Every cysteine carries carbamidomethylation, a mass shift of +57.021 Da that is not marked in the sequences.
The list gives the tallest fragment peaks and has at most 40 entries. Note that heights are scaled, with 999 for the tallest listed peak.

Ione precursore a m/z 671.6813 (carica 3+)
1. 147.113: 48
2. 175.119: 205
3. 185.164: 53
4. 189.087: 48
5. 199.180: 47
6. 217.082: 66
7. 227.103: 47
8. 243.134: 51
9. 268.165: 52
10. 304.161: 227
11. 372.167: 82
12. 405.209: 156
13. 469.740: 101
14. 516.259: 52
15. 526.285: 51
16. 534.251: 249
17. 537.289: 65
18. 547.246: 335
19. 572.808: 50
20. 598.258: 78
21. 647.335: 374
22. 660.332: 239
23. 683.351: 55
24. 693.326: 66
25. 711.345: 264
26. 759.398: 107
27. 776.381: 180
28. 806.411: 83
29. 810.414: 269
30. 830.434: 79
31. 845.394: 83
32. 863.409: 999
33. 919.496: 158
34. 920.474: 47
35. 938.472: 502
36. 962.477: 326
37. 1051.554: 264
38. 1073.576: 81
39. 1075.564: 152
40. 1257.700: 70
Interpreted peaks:
y1 +R 175.119
y2 +E 304.161
y3 +T 405.209
y4 +E 534.251
y5 +L 647.335
y6 +E 776.381
y7 +S 863.409
y8 +V 962.477
y9 +L 1075.564
b3 +FSH 372.167
b5 +PE 598.258
b6 +I 711.345
b7 +V 810.414
b8 +Q 938.472
b8++ 469.740
b9 +L 1051.554
b9++ 526.285
y7-H2O 845.394
a6 683.351
internal SE-CO 189.087
internal SE 217.082
internal PE 227.103
internal EI 243.134
Shortlist:
1. FSHPEIVQLVSELETER, very high
Modifications: none
Elemental formula: C89H141N23O30
Explained intensity: 75%
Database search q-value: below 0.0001
Measured neutral mass: 2012.022 Da
Order not shown by the fragments: F1-H3, P4-E5

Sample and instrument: The sample analysed here came from Mus musculus. The sample: material: whole brain; genotype: microglia-specific Grb2 knockout (Cx3cr1-Cre Grb2 fl/fl); health: hydrocephalus. The digest was prepared with trypsin. For these measurements the instrument was Q Exactive Plus and fragmentation was done by HCD.